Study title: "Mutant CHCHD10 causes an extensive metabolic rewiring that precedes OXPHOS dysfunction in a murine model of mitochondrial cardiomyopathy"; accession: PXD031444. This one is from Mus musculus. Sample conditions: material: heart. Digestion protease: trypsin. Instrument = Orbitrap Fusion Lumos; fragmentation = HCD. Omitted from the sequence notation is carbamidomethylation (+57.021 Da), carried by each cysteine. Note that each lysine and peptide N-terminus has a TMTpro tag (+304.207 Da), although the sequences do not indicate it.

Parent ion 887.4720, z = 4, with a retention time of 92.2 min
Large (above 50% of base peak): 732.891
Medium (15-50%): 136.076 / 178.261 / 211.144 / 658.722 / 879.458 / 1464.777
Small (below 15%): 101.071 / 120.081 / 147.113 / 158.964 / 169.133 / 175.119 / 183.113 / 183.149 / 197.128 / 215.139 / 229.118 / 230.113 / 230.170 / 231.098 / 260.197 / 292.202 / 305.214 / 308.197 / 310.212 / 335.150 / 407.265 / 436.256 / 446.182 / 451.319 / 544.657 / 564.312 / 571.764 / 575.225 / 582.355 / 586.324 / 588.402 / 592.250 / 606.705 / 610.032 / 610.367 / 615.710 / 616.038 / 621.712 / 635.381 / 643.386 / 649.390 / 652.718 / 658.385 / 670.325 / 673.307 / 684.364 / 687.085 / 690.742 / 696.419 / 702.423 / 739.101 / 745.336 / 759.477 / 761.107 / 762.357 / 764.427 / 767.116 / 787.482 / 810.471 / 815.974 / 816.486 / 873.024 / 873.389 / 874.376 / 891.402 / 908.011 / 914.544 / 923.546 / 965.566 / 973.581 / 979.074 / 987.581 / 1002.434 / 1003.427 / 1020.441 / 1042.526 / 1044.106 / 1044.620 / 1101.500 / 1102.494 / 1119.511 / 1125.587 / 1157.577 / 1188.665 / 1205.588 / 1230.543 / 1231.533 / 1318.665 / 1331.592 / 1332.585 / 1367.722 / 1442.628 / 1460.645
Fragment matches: no assignments
Top candidate: no confident match
Neutral mass: 3545.859 Da